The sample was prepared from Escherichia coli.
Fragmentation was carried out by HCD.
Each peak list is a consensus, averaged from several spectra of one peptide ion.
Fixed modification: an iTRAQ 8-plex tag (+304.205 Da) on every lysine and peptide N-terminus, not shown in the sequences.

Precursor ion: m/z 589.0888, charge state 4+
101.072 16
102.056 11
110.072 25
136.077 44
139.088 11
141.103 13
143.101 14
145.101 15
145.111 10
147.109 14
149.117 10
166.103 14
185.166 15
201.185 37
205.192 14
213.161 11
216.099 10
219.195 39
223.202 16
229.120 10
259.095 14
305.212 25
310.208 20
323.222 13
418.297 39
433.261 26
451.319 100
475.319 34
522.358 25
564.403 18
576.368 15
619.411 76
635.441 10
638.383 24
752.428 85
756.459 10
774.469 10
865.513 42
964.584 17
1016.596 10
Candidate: LGYNLVVLDSQNNPAK [99%]
Modified residues: only the fixed ones
Cleavages seen: 9 of 15
Taxon: Escherichia coli
Order taken from the database: V7-N13
Labelled peaks: 101.072: Imm-Q; 136.077: Imm-Y; 185.166: internal LV-CO; 213.161: internal LV; 216.099: internal SQ; 229.120: internal LD; 305.212: whole tag; 310.208: y3++; 418.297: b1; 451.319: y1; 475.319: b2; 522.358: y2; 619.411: y3; 638.383: b3; 752.428: b4; 865.513: b5; 964.584: b6